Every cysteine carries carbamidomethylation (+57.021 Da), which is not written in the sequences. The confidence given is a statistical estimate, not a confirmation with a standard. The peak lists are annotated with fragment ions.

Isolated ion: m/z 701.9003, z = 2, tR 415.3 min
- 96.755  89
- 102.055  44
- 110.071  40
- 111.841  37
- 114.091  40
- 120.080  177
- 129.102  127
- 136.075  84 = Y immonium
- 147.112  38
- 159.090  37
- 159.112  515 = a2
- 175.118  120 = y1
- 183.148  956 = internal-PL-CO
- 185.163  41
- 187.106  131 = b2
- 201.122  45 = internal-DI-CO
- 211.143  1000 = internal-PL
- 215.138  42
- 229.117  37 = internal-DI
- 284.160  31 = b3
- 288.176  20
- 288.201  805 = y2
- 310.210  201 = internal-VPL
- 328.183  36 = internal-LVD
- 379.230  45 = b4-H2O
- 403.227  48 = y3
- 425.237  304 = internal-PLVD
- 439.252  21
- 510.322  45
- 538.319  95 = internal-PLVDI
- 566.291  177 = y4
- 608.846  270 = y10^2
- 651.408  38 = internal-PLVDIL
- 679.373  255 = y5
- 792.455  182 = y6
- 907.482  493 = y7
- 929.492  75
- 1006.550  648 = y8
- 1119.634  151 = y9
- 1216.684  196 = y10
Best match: SVPLVDILYDLR [almost certain]
Calculated mass: 1401.7868 Da | Explained intensity: 89% | Cleavages seen: 10 of 11 | Source protein: Death domain-containing protein (TRIADDRAFT_62476, B3SDX2) | Location: 21-32 | Observed mass: 1401.786 Da | Cleavage: one end was not made by the enzyme | Residues the ladder does not order: S1-V2

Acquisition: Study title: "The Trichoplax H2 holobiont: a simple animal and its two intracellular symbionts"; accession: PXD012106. Sample species: Trichoplax sp. H2. Proteins were proteolysed with trypsin. Instrument: Q Exactive; fragmentation: HCD.